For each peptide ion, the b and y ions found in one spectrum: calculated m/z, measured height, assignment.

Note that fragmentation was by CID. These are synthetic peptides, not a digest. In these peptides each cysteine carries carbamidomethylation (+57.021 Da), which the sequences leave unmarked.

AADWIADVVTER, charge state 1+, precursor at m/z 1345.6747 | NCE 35
405.209 14 y3
444.188 47 b4
504.278 110 y4
557.272 138 b5
603.346 3454 y5
628.309 74 b6
718.373 322 y6
743.336 176 b7
789.410 113 y7
842.404 348 b8
902.494 130 y8
941.473 185 b9
1042.520 54 b10
1088.573 9999 y9
1171.563 63 b11
1203.600 725 y10
1274.638 68 y11

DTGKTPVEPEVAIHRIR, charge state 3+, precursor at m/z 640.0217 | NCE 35
217.082 33 b2
252.127 23 b5++
274.103 19 b3
288.203 95 y2
291.185 28 y4++
347.727 33 y5++
350.187 13 b7++
383.246 45 y6++
402.198 249 b4
414.709 18 b8++
432.780 395 y7++
444.304 65 y3
463.235 27 b9++
497.301 54 y8++
503.246 800 b5
545.828 1227 y9++
577.290 56 b11++
581.363 158 y4
600.299 44 b6
610.349 280 y10++
659.883 120 y11++
669.351 26 b13++
694.447 34 y5
699.367 227 b7
708.410 9999 y12++
737.880 102 b14++
758.933 6503 y13++
765.484 66 y6
815.931 49 b15++
822.981 125 y14++
828.410 146 b8
851.492 728 y15++
864.553 81 y7
872.473 237 b16++
902.015 18 y16++
925.463 5 b9
993.595 13 y8
1054.505 73 b10
1090.648 39 y9
1153.573 8 b11
1219.691 2 y10
1224.611 4 b12
1337.695 3 b13

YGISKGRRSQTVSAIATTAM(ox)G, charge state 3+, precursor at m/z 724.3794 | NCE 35
221.092 20 b2
223.075 401 y2
275.155 11 b5++
294.112 233 y3
334.176 20 b3
395.159 162 y4
421.208 155 b4
496.207 313 y5
503.283 41 b9++
549.303 159 b5
567.244 268 y6
567.312 268 b10++
606.325 184 b6
617.836 206 b11++
667.370 328 b12++
680.328 370 y7
710.886 231 b13++
746.405 216 b14++
751.365 56 y8
762.426 32 b7
783.407 56 y15++
802.947 2005 b15++
811.918 65 y16++
838.398 2489 y9
838.466 2489 b16++
888.989 1426 b17++
918.527 90 b8
919.481 571 y18++
937.466 35 y10
939.513 1376 b18++
975.032 9999 b19++
976.023 1382 y19++
1004.534 44 y20++
1005.559 38 b9
1038.514 24 y11
1048.549 12 b20++
1133.617 27 b10
1166.572 5 y12
1234.665 14 b11
1409.705 4 y14

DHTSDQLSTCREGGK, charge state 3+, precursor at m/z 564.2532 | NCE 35
204.134 63 y2
221.090 7 b4++
253.093 2510 b2
261.156 555 y3
278.604 11 b5++
342.633 30 b6++
353.669 25 y6++
354.141 323 b3
390.198 117 y4
399.175 61 b7++
404.193 185 y7++
441.173 82 b4
442.691 68 b8++
447.709 349 y8++
493.215 13 b9++
504.251 164 y9++
556.200 384 b5
568.280 684 y10++
573.230 66 b10++
625.793 424 y11++
651.281 151 b11++
669.309 3437 y12++
684.258 380 b6
715.802 775 b12++
719.833 9999 y13++
744.313 76 b13++
772.823 534 b14++
788.363 10 y14++
797.342 200 b7
807.378 449 y7
884.374 62 b8
894.410 630 y8
985.422 8 b9
1007.494 56 y9
1135.552 19 y10
1145.453 8 b10
1250.579 6 y11

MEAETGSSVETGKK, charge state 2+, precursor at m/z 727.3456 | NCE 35
261.090 1804 b2
275.208 83 y2
332.127 2673 b3
332.229 2673 y3
418.230 87 y8++
433.277 2761 y4
446.740 126 y9++
461.170 1099 b4
497.264 1599 y10++
561.786 470 y11++
562.218 2566 b5
562.320 2566 y5
597.304 9726 y12++
619.239 275 b6
654.293 79 b13++
661.825 2790 y13++
706.271 351 b7
748.420 2301 y7
793.303 146 b8
835.452 2783 y8
892.372 9135 b9
892.473 9135 y9
993.521 9999 y10
1021.414 598 b10
1122.462 2802 b11
1122.564 2802 y11
1179.483 115 b12
1193.601 3877 y12
1307.578 507 b13
1322.643 354 y13

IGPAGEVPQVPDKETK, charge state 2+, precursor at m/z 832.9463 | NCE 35
248.160 122 y2
268.166 57 b3
339.203 186 b4
377.203 151 y3
396.224 157 b5
505.298 910 y4
521.282 135 y9++
525.267 592 b6
620.325 88 y5
624.335 2407 b7
635.338 31 y11++
663.849 323 y12++
699.367 536 y13++
709.370 92 b14++
717.378 4116 y6
721.388 141 b8
747.894 3381 y14++
759.894 386 b15++
776.404 1587 y15++
816.446 637 y7
849.446 315 b9
944.505 125 y8
948.515 2539 b10
1041.557 9999 y9
1045.568 67 b11
1140.626 1841 y10
1160.595 682 b12
1269.668 321 y11
1288.690 79 b13
1326.690 817 y12
1397.727 91 y13
1417.732 517 b14
1494.780 41 y14
1518.780 67 b15
1551.801 15 y15

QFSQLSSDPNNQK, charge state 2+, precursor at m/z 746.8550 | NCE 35
275.171 255 y2
276.134 634 b2
358.172 170 y6++
363.166 491 b3
389.214 615 y3
445.204 75 y8++
491.225 481 b4
503.257 325 y4
565.775 245 y10++
600.310 9999 y5
604.309 1465 b5
609.291 689 y11++
691.341 823 b6
715.337 4577 y6
778.373 399 b7
802.369 3430 y7
889.401 7758 y8
893.400 3130 b8
990.453 29 b9
1002.485 2932 y9
1104.496 163 b10
1130.544 634 y10
1217.576 2353 y11
1218.539 1247 b11
1346.597 451 b12
1364.644 57 y12

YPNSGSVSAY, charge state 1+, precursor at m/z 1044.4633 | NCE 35
340.150 160 y3
375.166 913 b3
439.219 174 y4
462.198 1346 b4
519.220 1199 b5
526.251 279 y5
583.272 259 y6
606.252 2143 b6
670.304 5165 y7
705.320 6557 b7
784.347 3130 y8
792.352 2900 b8
863.389 9999 b9
881.400 5278 y9

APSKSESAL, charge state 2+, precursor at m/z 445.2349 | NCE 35
132.102 570 y1
169.097 1058 b2
203.139 468 y2
256.129 143 b3
290.171 191 y3
300.653 85 b6++
317.674 20 y6++
344.169 242 b7++
379.688 1699 b8++
384.224 266 b4
409.716 9999 y8++
419.214 85 y4
471.256 122 b5
506.246 153 y5
600.299 606 b6
634.341 309 y6
687.331 730 b7
721.373 3203 y7
758.368 3725 b8
818.425 294 y8

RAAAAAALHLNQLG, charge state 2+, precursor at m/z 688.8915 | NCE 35
228.146 64 b2
292.169 19 b7++
299.183 157 b3
317.182 100 y3
370.220 110 b4
417.241 1038 b9++
431.225 287 y4
433.248 55 y8++
441.257 224 b5
473.783 873 b10++
504.285 50 y10++
512.294 426 b6
530.804 1827 b11++
539.804 1241 y11++
544.309 223 y5
575.322 100 y12++
583.331 826 b7
594.833 9999 b12++
651.375 8627 b13++
681.368 480 y6
696.415 1284 b8
794.452 345 y7
833.474 1421 b9
865.489 270 y8
936.526 143 y9
946.558 1575 b10
1007.563 89 y10
1060.601 405 b11
1078.600 74 y11
1149.637 48 y12
1188.660 27 b12
1220.675 49 y13

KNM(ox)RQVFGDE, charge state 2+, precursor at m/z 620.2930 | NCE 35
243.145 79 b2
263.087 21 y2
320.109 8 y3
337.674 14 b5++
390.181 153 b3
425.706 296 y7++
467.177 49 y4
546.282 71 b4
546.766 9999 b9++
556.245 147 y9++
674.340 13 b5
773.409 21 b6
850.405 701 y7
920.477 10 b7
977.499 20 b8
997.441 72 y8
1092.526 903 b9
1111.484 65 y9